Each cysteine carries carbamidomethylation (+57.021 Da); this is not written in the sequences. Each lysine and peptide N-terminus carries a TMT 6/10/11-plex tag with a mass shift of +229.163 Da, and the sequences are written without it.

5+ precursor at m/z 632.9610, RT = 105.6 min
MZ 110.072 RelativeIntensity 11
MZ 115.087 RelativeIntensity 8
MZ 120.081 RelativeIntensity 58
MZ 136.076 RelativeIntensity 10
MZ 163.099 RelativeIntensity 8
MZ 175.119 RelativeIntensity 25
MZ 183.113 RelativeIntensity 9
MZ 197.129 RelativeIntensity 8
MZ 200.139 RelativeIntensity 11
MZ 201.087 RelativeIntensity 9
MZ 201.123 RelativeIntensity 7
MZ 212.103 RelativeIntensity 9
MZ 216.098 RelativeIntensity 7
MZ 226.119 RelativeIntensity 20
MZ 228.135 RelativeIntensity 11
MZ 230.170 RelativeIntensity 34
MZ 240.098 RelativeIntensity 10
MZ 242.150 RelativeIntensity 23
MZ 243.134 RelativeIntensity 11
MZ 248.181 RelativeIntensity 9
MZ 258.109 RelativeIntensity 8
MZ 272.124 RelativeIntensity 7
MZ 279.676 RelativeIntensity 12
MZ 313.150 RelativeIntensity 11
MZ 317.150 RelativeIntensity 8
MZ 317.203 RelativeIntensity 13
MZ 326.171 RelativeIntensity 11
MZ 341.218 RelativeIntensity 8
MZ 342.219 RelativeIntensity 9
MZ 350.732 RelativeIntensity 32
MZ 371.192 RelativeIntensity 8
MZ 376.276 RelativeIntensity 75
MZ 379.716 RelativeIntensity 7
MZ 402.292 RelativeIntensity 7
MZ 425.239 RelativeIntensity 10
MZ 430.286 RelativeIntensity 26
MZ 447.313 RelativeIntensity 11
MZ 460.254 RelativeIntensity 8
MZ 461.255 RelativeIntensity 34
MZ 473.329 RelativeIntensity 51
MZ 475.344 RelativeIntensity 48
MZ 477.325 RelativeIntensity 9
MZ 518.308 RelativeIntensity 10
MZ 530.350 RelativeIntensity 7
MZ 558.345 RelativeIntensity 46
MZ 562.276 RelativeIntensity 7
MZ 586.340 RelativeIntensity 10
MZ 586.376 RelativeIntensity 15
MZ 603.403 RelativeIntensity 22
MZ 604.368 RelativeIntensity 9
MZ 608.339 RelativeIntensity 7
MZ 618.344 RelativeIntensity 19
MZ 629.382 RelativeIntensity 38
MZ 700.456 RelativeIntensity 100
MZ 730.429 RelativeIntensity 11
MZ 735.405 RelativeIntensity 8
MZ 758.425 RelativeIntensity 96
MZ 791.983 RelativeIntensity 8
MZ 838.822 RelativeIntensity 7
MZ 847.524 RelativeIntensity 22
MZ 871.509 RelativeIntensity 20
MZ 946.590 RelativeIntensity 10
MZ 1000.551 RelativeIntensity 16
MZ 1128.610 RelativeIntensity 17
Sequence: SIQAEIEQINTDTTSLIQVFPQVK
ID confidence: secure
Calculated monoisotopic mass: 3159.7433 Da
Mass error: +8.0 ppm
Matched intensity: 71%
Backbone bonds with an ion: 14 of 23
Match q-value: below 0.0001
Order taken from the database: I9-Q18
Fragment assignments: 120.081 (immonium F), 183.113 (internal SL-H2O), 200.139 (internal IN-CO), 201.087 (internal AE), 201.123 (internal SL), 216.098 (internal NT), 226.119 (internal PQ), 228.135 (internal IN), 230.170 (whole tag), 240.098 (internal EQ-H2O), 242.150 (internal IQ), 243.134 (internal EI), 258.109 (internal EQ), 317.203 (b1), 341.218 (internal IQV), 342.219 (y4-NH3++), 350.732 (y4++), 371.192 (internal IEQ), 376.276 (y1), 402.292 (a2), 430.286 (b2), 475.344 (y2), 530.350 (a3), 558.345 (b3), 586.376 (y3-NH3), 603.403 (y3), 629.382 (b4), 700.456 (y4), 730.429 (a5), 758.425 (b5), 847.524 (y5), 871.509 (b6), 946.590 (y6), 1000.551 (b7), 1128.610 (b8)

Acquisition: This one is from Synechococcus elongatus PCC 7942 = FACHB-805. Conditions of this sample: strain: PCC 7942; method: TMT labelling, nanoLC-MS/MS Q Exactive HF-X, HCD DDA; mixed conditions: uninduced, 2 h induced, 4 h induced degron system (3 replicates each). Cleaved with trypsin.